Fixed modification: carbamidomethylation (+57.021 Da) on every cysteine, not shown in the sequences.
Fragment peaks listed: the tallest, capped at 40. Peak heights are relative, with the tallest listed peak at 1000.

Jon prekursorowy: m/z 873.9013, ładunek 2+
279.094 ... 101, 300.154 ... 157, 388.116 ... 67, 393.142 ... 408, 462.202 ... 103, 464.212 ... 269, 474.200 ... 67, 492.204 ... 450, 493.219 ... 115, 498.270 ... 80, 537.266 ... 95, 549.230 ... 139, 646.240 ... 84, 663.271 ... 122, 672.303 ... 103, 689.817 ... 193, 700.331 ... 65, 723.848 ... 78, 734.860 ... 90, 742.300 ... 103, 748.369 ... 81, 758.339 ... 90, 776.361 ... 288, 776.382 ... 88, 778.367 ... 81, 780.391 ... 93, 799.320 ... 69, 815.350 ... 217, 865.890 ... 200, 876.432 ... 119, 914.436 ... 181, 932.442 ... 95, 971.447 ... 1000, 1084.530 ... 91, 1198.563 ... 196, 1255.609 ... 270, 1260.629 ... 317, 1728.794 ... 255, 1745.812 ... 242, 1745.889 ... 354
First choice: DYNVGNIGVDYDFGAK
Certainty: 0.99
Next best: -
Monoisotopic mass: 1745.7897 Da | Mass error: -0.9 ppm | Matched intensity: 60% | Taxon: Flavobacterium johnsoniae | Neutral mass: 1745.788 Da | Residues whose order the peaks leave open: D1-Y2, D12-K16
Fragment ions: 537.266 -> y5; 700.331 -> y6; 815.350 -> y7; 914.436 -> y8; 971.447 -> y9; 1084.530 -> y10; 1198.563 -> y11; 1255.609 -> y12; 734.860 -> y14^2; 279.094 -> b2; 393.142 -> b3; 492.204 -> b4; 549.230 -> b5; 663.271 -> b6; 776.361 -> b7; 932.442 -> b9; 474.200 -> b4-H2O; 646.240 -> b6-NH3; 758.339 -> b7-H2O; 464.212 -> a4

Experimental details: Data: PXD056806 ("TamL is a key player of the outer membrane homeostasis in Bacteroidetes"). Origin (species): Flavobacterium johnsoniae. The sample: medium: CYE medium. Proteolytic enzyme: trypsin. The measurements were made on timsTOF Pro.